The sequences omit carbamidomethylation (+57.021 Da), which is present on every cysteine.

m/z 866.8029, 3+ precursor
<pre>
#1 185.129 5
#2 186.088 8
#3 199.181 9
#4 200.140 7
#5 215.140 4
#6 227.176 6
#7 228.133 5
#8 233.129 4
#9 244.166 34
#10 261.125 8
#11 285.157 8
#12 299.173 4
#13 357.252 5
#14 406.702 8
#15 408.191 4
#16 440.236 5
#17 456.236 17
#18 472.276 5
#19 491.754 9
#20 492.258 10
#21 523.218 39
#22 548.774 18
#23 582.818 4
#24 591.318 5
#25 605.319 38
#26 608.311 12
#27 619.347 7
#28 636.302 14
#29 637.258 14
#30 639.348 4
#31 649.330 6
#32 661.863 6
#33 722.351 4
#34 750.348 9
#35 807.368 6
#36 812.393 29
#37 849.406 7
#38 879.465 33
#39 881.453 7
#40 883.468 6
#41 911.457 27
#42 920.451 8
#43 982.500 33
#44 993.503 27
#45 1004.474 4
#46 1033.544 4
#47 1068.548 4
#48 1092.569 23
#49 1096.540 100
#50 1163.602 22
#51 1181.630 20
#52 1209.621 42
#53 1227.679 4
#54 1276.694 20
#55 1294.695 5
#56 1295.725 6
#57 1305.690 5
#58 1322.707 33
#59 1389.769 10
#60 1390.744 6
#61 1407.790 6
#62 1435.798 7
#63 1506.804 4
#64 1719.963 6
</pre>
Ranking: {"DRIYTYVANILIAVNPYFDIPK": "99%"}
Formula: C124H188N28O33 | Calculated mass: 2597.3894 Da | Precursor error: -1.0 ppm | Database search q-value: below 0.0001 | From protein: Unconventional myosin-VI (MYO6, Q9UM54) | Protein positions: 84-105 | Taxon: Homo sapiens | Precursor neutral mass: 2597.387 Da | Stretches of unproven order: D1-T5, P16-Y17, P21-K22
Fragment annotation:
185.129 int(IA)
186.088 int(AN)
199.181 int(IL-CO)
227.176 int(IL)
228.133 y4-NH3 2+
233.129 int(PY-CO)
244.166 y2
261.125 int(PY)
285.157 int(VAN)
299.173 int(ANI)
357.252 y3
406.702 b6 2+
408.191 int(PYF)
440.236 y7 2+
456.236 b7 2+
472.276 y4
491.754 b8 2+
492.258 b8 2+ isotope
523.218 int(PYFD)
548.774 b9 2+
605.319 b10 2+
619.347 y5
636.302 int(PYFDI)
649.330 b5
661.863 b11 2+
812.393 b6
879.465 y7
883.468 a7
911.457 b7
982.500 b8
993.503 y8
1068.548 a9
1092.569 y9
1096.540 b9
1163.602 y10
1181.630 a10
1209.621 b10
1276.694 y11
1305.690 b11-NH3
1322.707 b11
1389.769 y12
1435.798 b12
1719.963 b15

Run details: Species of origin: Homo sapiens. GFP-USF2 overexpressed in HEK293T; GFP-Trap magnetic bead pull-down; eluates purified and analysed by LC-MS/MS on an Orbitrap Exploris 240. Conditions of this sample: strain: HEK293T; material: cells; genotype: overexpression of GFP-USF2; treatment: GFP-Trap pull-down (bait GFP-USF2); extract: GFP-Trap eluate. Digest: trypsin. For these measurements the instrument was Orbitrap Exploris 240 and fragmentation was done by HCD.